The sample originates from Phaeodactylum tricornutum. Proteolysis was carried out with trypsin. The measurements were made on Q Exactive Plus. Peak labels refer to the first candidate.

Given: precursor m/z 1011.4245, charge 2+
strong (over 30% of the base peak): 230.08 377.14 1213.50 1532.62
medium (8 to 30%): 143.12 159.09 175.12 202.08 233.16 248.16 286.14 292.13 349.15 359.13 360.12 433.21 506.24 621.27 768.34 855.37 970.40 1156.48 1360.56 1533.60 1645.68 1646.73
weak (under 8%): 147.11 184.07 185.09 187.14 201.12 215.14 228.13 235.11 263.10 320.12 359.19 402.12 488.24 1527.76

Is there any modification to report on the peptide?
Yes, record carbamidomethylation on D5.

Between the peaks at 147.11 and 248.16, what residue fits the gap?
The difference is 101.05, which corresponds to threonine (T), residue mass 101.05.

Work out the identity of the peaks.
147.11 = y1, 248.16 = y2, 506.24 = y4, 621.27 = y5, 768.34 = y6, 855.37 = y7, 970.40 = y8, 1156.48 = y9, 1213.50 = y10, 1360.56 = y11, 1532.62 = y12, 1645.68 = y13, 230.08 = b2, 377.14 = b3, 359.19 = y3-H2O, 488.24 = y4-H2O, 359.13 = b3-H2O, 360.12 = b3-NH3, 202.08 = a2, 349.15 = a3, 235.11 = int SF, 263.10 = int DF, 286.14 = int ID[Carbamidomethyl], 292.13 = int D[Carbamidomethyl]F-CO, 320.12 = int D[Carbamidomethyl]F, 433.21 = int FID[Carbamidomethyl], 159.09 = immonium W

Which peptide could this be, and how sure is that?
#1 NDFID[Carbamidomethyl]FGWDSFDEETK	good

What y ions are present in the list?
y1, y2, y4, y5, y6, y7, y8, y9, y10, y11, y12 and y13.

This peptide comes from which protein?
Fucoxanthin-chlorophyll a-c binding protein E, chloroplastic (FCPE, Q41093), residues 148 to 163 (not unique: other genes encoding it, 1).